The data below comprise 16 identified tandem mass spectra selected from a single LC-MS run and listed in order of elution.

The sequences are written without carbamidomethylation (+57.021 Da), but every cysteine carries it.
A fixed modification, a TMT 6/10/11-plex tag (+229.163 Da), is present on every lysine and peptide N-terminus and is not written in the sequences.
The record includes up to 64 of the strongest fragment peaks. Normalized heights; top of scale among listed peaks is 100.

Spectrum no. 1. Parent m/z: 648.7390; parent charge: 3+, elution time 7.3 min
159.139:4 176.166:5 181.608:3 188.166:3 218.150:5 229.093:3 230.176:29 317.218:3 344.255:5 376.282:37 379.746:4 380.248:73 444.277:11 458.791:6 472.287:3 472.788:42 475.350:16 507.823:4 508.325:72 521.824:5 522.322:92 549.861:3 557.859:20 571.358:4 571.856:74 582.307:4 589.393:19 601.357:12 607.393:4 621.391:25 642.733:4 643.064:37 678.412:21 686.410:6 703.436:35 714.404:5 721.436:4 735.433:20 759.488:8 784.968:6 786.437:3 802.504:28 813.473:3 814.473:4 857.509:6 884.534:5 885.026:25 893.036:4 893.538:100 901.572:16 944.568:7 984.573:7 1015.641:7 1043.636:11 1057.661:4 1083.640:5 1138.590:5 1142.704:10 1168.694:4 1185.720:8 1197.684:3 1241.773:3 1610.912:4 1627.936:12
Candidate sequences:
1. GKDQGVVVNNVK [confident, 99%]
Peak assignments:
  522.322 b6^2
  571.856 b7^2
  380.248 b3^2
  472.788 b5^2
  643.064 precursor-17^3
  376.282 y1
  703.436 y4
  802.504 y5
  621.391 b8^2
  678.412 b9^2
  735.433 b10^2
  589.393 y3
  901.572 y6
  475.350 y2
  601.357 KDQ internal
  444.277 b4^2
  1043.636 b6
  1142.704 b7
  759.488 b3
  1185.720 y9
  1015.641 a6
  944.568 b5
  784.968 b11^2
  686.410 y4-17
  1057.661 y8
  1168.694 y9-17
  642.733 precursor-18^3
  1241.773 b8

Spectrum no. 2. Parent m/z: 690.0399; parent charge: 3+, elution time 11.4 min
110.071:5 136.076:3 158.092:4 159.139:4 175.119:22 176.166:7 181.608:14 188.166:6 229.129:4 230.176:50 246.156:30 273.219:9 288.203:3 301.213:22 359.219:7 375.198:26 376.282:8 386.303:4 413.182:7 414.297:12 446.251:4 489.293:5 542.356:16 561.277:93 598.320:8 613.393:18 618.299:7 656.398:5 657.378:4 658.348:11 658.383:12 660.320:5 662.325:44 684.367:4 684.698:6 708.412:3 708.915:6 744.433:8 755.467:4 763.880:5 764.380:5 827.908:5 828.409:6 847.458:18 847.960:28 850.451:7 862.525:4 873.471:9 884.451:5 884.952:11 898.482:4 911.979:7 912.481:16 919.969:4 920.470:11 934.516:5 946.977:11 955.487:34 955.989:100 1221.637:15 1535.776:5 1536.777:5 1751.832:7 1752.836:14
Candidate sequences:
1. ALQAMEANKYDEAR [confident, 99%]
Peak assignments:
  246.156 y2
  847.960 b11^2+i
  375.198 y3
  175.119 y1
  613.393 b4
  847.458 b11^2
  542.356 b3
  414.297 b2
  884.952 y13^2+i
  873.471 b6
  744.433 b5
  598.320 y8^2
  911.979 b12^2
  684.698 precursor-17^3+i
  828.409 y12^2+i
  884.451 y13^2
  827.908 y12^2
  764.380 y11^2+i
  763.880 y11^2
  158.092 y1-17
  229.129 y2-17
  684.367 precursor-17^3
  386.303 a2
  708.412 b9^2
  136.076 immonium Y

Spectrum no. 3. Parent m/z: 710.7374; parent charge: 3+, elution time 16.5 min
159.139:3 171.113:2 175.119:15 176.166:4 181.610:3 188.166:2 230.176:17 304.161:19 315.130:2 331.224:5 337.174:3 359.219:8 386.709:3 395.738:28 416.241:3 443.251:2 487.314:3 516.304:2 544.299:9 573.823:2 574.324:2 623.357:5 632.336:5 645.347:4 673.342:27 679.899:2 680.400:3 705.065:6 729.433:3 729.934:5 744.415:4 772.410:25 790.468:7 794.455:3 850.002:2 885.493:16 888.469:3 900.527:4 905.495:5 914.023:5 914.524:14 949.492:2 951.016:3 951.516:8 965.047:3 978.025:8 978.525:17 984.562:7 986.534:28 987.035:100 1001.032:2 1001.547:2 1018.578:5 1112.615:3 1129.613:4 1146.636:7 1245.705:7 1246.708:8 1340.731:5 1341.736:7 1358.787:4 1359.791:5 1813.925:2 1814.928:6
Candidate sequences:
1. EGQEVIVQIDKEER [confident, 99%]
Peak assignments:
  395.738 y4^2
  673.342 b4
  772.410 b5
  304.161 y2
  885.493 b6
  175.119 y1
  544.299 b3
  359.219 b1
  1246.708 y8+i
  1245.705 y8
  984.562 b7
  1341.736 b10+i
  790.468 y4
  1146.636 y7
  705.065 precursor-17^3
  1340.731 b10
  1018.578 y6
  905.495 y5
  331.224 a1
  914.023 b12^2
  1359.791 y9+i
  729.934 y10^2+i
  623.357 y8^2
  645.347 a4
  1129.613 y7-17
  1358.787 y9
  744.415 a5
  1112.615 b8
  888.469 y5-17
  487.314 KE internal
  416.241 b2
  680.400 y9^2+i
  729.433 y10^2
  315.130 GQE internal
  574.324 y7^2+i
  573.823 y7^2
  679.899 y9^2
  1001.547 y6-17
  516.304 a3

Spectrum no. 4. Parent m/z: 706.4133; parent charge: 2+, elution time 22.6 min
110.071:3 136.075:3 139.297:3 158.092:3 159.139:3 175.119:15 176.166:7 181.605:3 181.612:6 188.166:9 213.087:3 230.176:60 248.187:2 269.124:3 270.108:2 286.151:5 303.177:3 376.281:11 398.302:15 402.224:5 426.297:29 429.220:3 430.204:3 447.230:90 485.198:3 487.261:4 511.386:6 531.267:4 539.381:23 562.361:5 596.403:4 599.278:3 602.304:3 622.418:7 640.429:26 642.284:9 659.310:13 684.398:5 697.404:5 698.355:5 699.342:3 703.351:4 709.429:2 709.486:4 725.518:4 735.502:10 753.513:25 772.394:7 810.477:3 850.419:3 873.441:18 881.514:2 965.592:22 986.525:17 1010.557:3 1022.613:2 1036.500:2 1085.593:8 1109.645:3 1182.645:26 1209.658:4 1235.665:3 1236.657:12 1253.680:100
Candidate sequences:
1. PVITLPDGSQR [confident, 99%]
Peak assignments:
  447.230 y4
  426.297 b2
  640.429 b4
  753.513 b5
  539.381 b3
  965.592 b7
  873.441 y8
  986.525 y9
  398.302 a2
  175.119 y1
  659.310 y6
  735.502 b5-18
  642.284 y6-17
  1085.593 y10
  772.394 y7
  622.418 b4-18
  511.386 a3
  286.151 y2-17
  697.404 precursor-18^2
  430.204 y4-17
  213.087 PD internal
  429.220 y4-18
  303.177 y2
  158.092 y1-17
  1109.645 b9
  485.198 PDGSQ internal
  270.108 PDG internal
  1022.613 b8

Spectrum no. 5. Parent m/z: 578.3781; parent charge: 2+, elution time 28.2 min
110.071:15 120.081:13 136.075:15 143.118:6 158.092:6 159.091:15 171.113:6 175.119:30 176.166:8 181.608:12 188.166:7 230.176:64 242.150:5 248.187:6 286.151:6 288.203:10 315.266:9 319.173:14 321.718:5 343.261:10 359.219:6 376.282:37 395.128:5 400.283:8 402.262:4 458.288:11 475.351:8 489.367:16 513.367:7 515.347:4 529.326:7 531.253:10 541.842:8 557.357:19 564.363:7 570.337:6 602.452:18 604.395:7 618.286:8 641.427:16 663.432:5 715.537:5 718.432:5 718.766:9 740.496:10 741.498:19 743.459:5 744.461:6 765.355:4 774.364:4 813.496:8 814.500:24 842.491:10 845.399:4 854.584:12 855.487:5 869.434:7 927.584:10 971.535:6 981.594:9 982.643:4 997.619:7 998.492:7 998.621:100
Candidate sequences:
1. IGIQVLQR [probable, 90%]
Peak assignments:
  175.119 y1
  641.427 b4
  343.261 b1
  740.496 b5
  315.266 a1
  400.283 b2
  813.496 y7
  513.367 b3
  286.151 y2-17
  158.092 y1-17
  515.347 y4

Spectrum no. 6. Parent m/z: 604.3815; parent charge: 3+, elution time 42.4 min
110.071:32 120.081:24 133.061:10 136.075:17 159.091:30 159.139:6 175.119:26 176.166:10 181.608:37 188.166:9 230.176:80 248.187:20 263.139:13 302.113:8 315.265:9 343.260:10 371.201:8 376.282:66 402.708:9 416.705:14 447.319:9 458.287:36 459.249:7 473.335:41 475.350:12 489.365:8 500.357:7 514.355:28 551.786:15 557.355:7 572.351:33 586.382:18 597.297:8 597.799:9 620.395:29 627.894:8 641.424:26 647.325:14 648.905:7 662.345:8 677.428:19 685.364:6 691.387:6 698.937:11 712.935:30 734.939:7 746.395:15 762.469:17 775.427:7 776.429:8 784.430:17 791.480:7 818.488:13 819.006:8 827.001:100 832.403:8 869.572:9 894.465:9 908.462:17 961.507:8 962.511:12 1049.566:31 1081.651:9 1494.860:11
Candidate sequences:
1. LDVIKPDGQVLR [confident, 99%]
Peak assignments:
  458.287 b2
  572.351 y5
  712.935 b9^2
  620.395 b7^2
  514.355 b5^2
  175.119 y1
  677.428 y10^2
  784.430 y7
  762.469 b10^2
  343.260 b1
  315.265 a1
  819.006 b11^2
  627.894 y9^2
  557.355 b3
  734.939 y11^2
  648.905 b8^2

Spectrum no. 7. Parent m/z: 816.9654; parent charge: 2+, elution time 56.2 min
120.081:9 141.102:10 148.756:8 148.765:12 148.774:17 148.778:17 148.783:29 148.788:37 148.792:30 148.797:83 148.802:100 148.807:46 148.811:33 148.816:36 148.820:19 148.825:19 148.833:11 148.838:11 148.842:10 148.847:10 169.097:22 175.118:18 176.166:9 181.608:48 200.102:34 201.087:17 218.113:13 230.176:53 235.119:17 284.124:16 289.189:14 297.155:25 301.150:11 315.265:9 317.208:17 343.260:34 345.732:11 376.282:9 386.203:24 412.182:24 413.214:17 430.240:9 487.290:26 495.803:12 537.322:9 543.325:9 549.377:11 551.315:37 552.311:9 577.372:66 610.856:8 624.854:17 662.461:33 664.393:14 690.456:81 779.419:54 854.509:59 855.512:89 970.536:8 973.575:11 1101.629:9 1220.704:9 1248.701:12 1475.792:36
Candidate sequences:
1. SYAIDPITLPSAR [probable, 90%]
Peak assignments:
  854.509 y8
  779.419 b5
  175.118 y1
  317.208 b1
  413.214 y4-17
  664.393 b4
  543.325 y5
  430.240 y4

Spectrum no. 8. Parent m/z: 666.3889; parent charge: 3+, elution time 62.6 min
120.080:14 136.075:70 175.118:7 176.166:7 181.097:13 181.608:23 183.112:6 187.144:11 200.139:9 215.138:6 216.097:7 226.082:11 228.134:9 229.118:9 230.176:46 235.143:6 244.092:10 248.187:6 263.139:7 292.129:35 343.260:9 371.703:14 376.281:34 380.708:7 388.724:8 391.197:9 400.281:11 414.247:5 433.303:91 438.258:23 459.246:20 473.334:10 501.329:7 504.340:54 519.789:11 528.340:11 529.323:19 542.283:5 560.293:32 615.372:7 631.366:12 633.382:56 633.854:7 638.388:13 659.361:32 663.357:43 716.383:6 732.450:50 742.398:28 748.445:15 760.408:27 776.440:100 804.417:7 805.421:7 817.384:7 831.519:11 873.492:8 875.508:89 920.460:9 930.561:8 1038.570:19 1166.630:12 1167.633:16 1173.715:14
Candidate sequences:
1. TSSTGLVYQVVEAGK [confident, 99%]
Peak assignments:
  776.440 b6
  433.303 y2
  875.508 b7
  136.075 immonium Y
  633.382 y4
  504.340 y3
  732.450 y5
  663.357 b5
  292.129 YQ internal
  376.281 y1
  1038.570 b8
  1167.633 b9+i
  748.445 a6
  1166.630 b9
  831.519 y6
  228.134 QV internal
  229.118 VE internal
  200.139 QV-28 internal
  391.197 VYQ internal
  615.372 y4-18
  263.139 VY internal
  235.143 VY-28 internal

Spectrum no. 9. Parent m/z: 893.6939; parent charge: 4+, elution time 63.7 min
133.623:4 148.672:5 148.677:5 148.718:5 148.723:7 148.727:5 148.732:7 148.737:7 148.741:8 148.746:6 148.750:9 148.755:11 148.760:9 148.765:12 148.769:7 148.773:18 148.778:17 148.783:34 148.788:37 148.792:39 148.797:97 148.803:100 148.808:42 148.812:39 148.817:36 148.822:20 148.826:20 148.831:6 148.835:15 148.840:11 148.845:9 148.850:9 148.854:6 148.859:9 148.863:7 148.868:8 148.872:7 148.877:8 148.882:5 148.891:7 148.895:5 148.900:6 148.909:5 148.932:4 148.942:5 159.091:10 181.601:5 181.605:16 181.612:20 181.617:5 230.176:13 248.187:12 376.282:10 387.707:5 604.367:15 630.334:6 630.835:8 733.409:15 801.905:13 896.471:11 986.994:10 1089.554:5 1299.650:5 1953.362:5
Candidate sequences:
1. FGSSISGSHVAIDDIEGAWNSSTQYEGGNK [probable, 90%]
Peak assignments:
  733.409 y5
  604.367 y4
  801.905 b14^2
  896.471 y6
  159.091 immonium W
  986.994 b18^2
  376.282 y1
  630.835 b11^2+i
  630.334 b11^2
  1299.650 y10
  1089.554 b9

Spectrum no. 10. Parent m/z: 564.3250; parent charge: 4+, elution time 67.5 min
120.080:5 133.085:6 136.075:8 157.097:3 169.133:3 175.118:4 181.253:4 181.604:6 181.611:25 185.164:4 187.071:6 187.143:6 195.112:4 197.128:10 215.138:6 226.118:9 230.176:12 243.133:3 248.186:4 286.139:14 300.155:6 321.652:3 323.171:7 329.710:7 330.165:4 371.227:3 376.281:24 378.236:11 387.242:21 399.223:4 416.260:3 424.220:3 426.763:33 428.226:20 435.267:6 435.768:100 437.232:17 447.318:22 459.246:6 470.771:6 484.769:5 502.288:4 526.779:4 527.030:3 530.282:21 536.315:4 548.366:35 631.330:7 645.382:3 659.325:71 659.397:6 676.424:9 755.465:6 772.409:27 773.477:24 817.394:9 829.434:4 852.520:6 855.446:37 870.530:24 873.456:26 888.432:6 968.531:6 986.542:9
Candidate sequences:
1. DNAEITIVGELPPQTAK [confident, 99%]
Peak assignments:
  435.768 y6^2
  659.325 b4
  855.446 b6-18
  548.366 y3
  426.763 y6-18^2
  772.409 b5
  873.456 b6
  870.530 y6
  376.281 y1
  773.477 y5
  447.318 y2
  530.282 b3
  387.242 y5^2
  286.139 VGE internal
  378.236 y5-18^2
  676.424 y4
  986.542 b7
  226.118 PQ internal
  323.171 PPQ internal
  329.710 y4-18^2
  631.330 a4
  459.246 b2
  755.465 y5-18
  852.520 y6-18
  187.071 GE internal
  659.397 y4-17
  968.531 b7-18
  502.288 a3
  195.112 PP internal
  243.133 EI internal
  157.097 VG internal
  424.220 PPQT internal

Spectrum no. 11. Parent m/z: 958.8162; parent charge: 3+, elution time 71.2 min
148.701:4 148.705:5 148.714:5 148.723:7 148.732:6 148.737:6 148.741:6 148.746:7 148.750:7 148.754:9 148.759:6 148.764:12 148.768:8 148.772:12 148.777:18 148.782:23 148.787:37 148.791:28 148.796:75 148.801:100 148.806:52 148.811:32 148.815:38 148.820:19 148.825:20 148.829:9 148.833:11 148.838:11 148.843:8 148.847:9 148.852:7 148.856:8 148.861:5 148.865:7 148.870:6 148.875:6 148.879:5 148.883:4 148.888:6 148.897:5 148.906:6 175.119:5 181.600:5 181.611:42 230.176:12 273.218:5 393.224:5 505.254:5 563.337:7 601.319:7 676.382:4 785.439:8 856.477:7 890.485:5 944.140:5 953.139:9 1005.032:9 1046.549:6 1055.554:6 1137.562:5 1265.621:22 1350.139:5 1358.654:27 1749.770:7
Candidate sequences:
1. DGAQLAALRPEVAEQTETMEQAMR [probable, 90%]
Peak assignments:
  1265.621 y23^2
  953.139 precursor-17^3
  1005.032 b17^2
  785.439 b6
  563.337 b9^2
  1749.770 y15
  856.477 b7
  601.319 b4
  1046.549 b18-18^2
  1055.554 b18^2
  505.254 y4
  1137.562 y20^2
  175.119 y1
  676.382 b11^2

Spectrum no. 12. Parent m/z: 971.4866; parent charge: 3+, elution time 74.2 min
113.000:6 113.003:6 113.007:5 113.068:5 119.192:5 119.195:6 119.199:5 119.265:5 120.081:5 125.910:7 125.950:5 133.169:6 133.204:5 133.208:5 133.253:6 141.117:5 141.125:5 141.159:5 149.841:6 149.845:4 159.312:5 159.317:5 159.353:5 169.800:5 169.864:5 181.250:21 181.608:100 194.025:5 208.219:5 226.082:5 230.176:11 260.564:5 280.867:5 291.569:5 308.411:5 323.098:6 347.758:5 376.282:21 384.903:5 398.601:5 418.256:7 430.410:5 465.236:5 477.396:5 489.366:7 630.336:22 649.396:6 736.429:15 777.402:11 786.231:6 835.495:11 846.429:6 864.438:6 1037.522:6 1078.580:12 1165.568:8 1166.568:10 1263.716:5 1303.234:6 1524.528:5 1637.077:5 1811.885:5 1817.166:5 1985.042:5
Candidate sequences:
1. STPDFSTAENNQELANEVSCLK [confident, 99%]
Peak assignments:
  630.336 b4
  376.282 y1
  736.429 y4
  1078.580 y7
  835.495 y5
  777.402 b5
  1166.568 b9+i
  1165.568 b9
  418.256 b2
  489.366 y2
  864.438 b6
  649.396 y3
  846.429 b6-18
  120.081 immonium F

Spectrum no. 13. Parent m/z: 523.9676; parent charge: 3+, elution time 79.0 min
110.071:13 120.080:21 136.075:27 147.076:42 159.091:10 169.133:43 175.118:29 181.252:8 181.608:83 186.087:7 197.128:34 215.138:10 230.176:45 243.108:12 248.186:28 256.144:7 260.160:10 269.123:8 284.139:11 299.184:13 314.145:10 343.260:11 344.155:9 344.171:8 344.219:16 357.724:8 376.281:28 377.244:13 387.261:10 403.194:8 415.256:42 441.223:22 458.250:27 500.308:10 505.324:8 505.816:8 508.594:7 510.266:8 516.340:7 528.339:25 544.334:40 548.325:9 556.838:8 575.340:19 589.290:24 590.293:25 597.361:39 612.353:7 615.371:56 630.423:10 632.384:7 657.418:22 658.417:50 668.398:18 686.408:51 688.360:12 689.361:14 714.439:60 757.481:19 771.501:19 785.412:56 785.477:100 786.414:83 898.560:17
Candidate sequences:
1. NAISAVPVMPWR [confident, 99%]
Peak assignments:
  785.477 b6
  785.412 y6
  615.371 b4
  686.408 b5
  658.417 a5
  415.256 b2
  597.361 b4-18
  175.118 y1
  458.250 y3
  528.339 b3
  589.290 y4
  441.223 y3-17
  757.481 a6
  668.398 b5-18
  344.219 b1
  688.360 y5
  159.091 immonium W
  387.261 a2
  344.171 y2-17

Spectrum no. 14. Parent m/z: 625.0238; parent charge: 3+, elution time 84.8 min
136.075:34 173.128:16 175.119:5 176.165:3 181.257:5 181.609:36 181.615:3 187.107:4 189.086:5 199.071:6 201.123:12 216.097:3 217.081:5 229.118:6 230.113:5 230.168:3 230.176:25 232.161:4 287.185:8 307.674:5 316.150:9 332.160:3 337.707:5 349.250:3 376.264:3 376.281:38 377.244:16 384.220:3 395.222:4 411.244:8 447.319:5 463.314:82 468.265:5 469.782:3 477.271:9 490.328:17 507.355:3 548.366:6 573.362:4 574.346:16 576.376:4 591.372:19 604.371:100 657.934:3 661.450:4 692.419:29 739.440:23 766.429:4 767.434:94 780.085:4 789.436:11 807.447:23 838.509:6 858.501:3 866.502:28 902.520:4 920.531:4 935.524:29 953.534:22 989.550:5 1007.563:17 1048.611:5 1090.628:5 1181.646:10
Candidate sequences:
1. FLNYVSLDTQSK [confident, 99%]
Peak assignments:
  604.371 b3
  767.434 b4
  463.314 y2
  376.281 y1
  136.075 immonium Y
  692.419 y4
  935.524 b6-18
  866.502 b5
  739.440 a4
  807.447 y5
  953.534 b6
  591.372 y3
  490.328 b2
  1007.563 y7
  173.128 SL-28 internal
  377.244 b1
  574.346 y3-17
  201.123 SL internal
  789.436 y5-18
  1181.646 b8
  316.150 SLD internal
  287.185 y3-18^2
  229.118 LD internal
  838.509 a5
  199.071 DT-18 internal
  217.081 DT internal
  189.086 DT-28 internal
  1048.611 b7-18
  337.707 y4-18^2
  989.550 y7-18
  395.222 y5-18^2
  573.362 y3-18
  920.531 y6
  576.376 a3
  187.107 VS internal
  902.520 y6-18
  232.161 y2^2
  349.250 a1
  216.097 QS internal

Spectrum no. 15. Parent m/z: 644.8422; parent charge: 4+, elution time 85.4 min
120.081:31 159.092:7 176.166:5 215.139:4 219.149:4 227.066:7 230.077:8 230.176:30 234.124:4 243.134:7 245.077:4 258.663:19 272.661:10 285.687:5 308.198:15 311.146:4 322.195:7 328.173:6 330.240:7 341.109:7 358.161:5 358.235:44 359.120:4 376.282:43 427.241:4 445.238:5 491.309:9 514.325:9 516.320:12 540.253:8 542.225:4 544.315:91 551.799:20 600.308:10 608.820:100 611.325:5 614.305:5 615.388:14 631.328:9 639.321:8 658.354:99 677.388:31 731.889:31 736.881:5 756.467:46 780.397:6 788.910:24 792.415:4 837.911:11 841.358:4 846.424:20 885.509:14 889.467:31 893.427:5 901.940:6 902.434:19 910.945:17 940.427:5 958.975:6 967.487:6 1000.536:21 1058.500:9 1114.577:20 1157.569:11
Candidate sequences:
1. QWVIEDNFVNGRPDWDK [confident, 99%]
Peak assignments:
  608.820 y8^2
  658.354 y9^2
  544.315 b2
  756.467 b4
  358.235 b1
  376.282 y1
  889.467 y5
  120.081 immonium F
  731.889 y10^2
  677.388 y3
  788.910 y11^2
  1000.536 b6
  846.424 y12^2
  551.799 y7^2
  1114.577 b7
  902.434 y13-17^2
  910.945 y13^2
  615.388 a3
  885.509 b5
  516.320 a2
  837.911 y12-17^2
  600.308 y8-17^2
  491.309 y2
  230.077 DN internal
  243.134 IE internal
  227.066 ED-18 internal
  159.092 immonium W
  341.109 EDN-18 internal
  330.240 a1
  780.397 y11-17^2
  958.975 y14-17^2
  328.173 NGR internal
  967.487 y14^2
  901.940 y13-18^2
  445.238 y5^2
  358.161 IED internal
  427.241 VNGR internal
  215.139 IE-28 internal
  245.077 ED internal
  359.120 EDN internal
  792.415 y4

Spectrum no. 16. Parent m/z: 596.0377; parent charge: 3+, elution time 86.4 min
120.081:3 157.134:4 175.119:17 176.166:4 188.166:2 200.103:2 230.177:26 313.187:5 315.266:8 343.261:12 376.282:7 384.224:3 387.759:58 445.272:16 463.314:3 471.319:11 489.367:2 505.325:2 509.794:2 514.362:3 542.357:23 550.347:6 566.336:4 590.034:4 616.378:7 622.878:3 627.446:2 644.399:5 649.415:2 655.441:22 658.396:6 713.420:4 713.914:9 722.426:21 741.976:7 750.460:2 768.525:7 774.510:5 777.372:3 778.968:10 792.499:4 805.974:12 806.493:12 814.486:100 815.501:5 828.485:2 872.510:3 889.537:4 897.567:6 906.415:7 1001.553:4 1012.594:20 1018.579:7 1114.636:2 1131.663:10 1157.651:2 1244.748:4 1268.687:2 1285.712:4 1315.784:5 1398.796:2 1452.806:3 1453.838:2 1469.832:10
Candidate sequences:
1. IQAIIEDIKER [confident, 99%]
Peak assignments:
  387.759 y4^2
  542.357 b3
  655.441 b4
  722.426 y10^2
  1012.594 b7
  175.119 y1
  445.272 y5^2
  806.493 b10^2
  343.261 b1
  471.319 b2
  1131.663 y7
  713.914 y10-17^2
  315.266 a1
  741.976 b9^2
  768.525 b5
  1018.579 y6
  658.396 y9^2
  897.567 b6
  313.187 QAI internal
  774.510 y4
  1315.784 y9
  644.399 y3-17
  590.034 precursor-18^3
  1244.748 y8
  566.336 y7^2
  713.420 y10-18^2
  1001.553 y6-17
  889.537 y5
  514.362 a3
  872.510 y5-17
  622.878 y8^2
  627.446 a4
  200.103 QA internal
  1114.636 y7-17
  509.794 y6^2

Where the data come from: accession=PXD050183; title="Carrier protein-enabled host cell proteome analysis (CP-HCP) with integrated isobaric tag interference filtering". Taxonomy: Escherichia coli. DH5-alpha E. coli grown in LB, lysed, trypsin-digested, TMT-labelled and multiplexed with varying carrier proteome and BSA; analysed on Orbitrap Fusion by data-dependent MS2 or SPS-MS3 with real-time search. Sample conditions: strain: DH5-alpha; material: cell lysate digest; medium: LB broth. Digestion of the proteins employed trypsin. The instrument in this experiment was Orbitrap Fusion; ions were fragmented by HCD.